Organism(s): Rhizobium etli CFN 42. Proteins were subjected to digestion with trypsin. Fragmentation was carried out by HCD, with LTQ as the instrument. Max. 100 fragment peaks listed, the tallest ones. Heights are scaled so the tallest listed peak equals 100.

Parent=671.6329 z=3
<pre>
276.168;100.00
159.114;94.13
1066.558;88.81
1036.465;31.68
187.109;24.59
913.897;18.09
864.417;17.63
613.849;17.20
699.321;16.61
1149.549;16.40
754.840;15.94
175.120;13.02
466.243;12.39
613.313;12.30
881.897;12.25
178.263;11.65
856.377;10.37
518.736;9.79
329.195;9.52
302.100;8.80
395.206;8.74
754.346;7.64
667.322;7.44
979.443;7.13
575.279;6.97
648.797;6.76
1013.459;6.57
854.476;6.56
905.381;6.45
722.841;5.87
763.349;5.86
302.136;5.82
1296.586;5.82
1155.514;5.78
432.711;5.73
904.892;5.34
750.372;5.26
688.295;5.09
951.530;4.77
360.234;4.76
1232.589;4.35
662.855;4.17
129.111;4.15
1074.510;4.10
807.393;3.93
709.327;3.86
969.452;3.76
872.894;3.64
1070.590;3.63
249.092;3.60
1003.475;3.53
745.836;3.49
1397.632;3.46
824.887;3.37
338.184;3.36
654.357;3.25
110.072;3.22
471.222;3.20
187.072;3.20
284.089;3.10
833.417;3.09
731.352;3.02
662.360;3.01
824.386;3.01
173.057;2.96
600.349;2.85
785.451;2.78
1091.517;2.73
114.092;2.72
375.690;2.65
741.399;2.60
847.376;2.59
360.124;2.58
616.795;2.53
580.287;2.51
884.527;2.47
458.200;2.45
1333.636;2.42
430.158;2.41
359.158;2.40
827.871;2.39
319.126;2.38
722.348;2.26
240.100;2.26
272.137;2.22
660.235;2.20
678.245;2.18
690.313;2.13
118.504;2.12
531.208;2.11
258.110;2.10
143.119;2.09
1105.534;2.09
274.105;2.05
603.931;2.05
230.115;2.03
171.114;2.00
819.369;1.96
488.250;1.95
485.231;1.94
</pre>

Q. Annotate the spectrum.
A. 110.07 = imm(H) | 143.12 = int LG-CO | 159.11 = a2 | 171.11 = int LG | 173.06 = int DG | 175.12 = y1 | 187.07 = int GE | 187.11 = b2 | 230.12 = int QT | 240.10 = int EQ-H2O | 249.09 = int TM[Oxidation] | 258.11 = int EQ | 284.09 = int DGE-H2O | 302.10 = int DGE | 302.14 = b3 | 338.18 = y2 | 359.16 = b4 | 375.69 = y6 2+ | 395.21 = y3 | 430.16 = int DGEQ | 432.71 = y8 2+ | 466.24 = y4 | 518.74 = y10 2+ | 575.28 = y11 2+ | 613.31 = y5 | 616.80 = y12-CH4SO 2+ | 648.80 = y12 2+ | 667.32 = y13-CH4SO 2+ | 690.31 = y13-H2O 2+ | 699.32 = y13 2+ | 731.35 = y14-CH4SO 2+ | 750.37 = y6 | 754.35 = y14-H2O 2+ | 754.84 = y14-NH3 2+ | 763.35 = y14 2+ | 807.39 = y7 | 824.39 = y16-CH4SO 2+ | 824.89 = y16-CH4SO 2+ 13C | 827.87 = y15 2+ | 856.38 = y16 2+ | 864.42 = y8 | 881.90 = y17-CH4SO 2+ | 904.89 = y17-H2O 2+ | 905.38 = y17-NH3 2+ | 913.90 = y17 2+ | 979.44 = y9 | 1036.47 = y10 | 1149.55 = y11 | 1232.59 = y12-CH4SO | 1296.59 = y12 | 1333.64 = y13-CH4SO | 1397.63 = y13

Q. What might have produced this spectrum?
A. SVDGEQTM[Oxidation]LGDGGHFAGYR - 99%
Probably co-isolated: DRGEVAILPDTR, charge 2, m/z 671.36; its peaks: 272.14 = b2 | 276.17 = y2 | 458.20 = b4 | 488.25 = y4 | 785.45 = y7 | 854.48 = b8 | 884.53 = y8 | 951.53 = b9 | 1066.56 = b10 | 1070.59 = y10